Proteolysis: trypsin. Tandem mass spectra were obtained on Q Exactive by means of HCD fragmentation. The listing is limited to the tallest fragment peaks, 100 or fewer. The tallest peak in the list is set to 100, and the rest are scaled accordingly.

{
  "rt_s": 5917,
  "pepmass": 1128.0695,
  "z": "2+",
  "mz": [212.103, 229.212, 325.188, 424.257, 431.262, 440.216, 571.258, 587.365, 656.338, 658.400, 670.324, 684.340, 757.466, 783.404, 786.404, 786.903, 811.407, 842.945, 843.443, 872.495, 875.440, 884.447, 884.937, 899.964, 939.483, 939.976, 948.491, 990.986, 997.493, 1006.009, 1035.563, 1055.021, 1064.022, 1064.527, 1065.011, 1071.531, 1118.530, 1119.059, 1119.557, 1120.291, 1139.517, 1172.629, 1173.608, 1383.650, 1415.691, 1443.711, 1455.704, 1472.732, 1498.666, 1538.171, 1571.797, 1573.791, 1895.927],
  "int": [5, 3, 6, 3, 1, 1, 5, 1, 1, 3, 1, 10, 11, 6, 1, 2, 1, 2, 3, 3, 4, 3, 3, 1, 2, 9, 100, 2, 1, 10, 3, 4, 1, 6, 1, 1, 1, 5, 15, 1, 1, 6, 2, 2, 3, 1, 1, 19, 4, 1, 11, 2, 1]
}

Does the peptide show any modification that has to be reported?
No reportable modification.

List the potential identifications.
IMDPNIVGNEHYDVARGVQK (0.99)

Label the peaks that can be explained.
y17++ (948.491), y13 (1472.732), precursor-NH3++ (1119.557), y14 (1571.797), y7 (757.466), b6 (684.340), y18++ (1006.009), y17-NH3++ (939.976), b7 (783.404), y10 (1172.629), internal PNI (325.188), internal PN (212.103), b5 (571.258), precursor-H2O++ (1119.059), b13 (1498.666), b19++ (1055.021), y9 (1035.563), y15++ iso1 (843.443), y12 (1415.691), y8 (872.495), internal PNIV (424.257), y6 (658.400), y17-H2O++ (939.483), y15++ (842.945), b18++ (990.986), b12 (1383.650), y14++ iso1 (786.903), internal DPNI (440.216), y4 (431.262), y13-NH3 (1455.704), y19++ (1071.531), y14++ (786.404), y18-NH3++ (997.493), y16++ (899.964), y5 (587.365)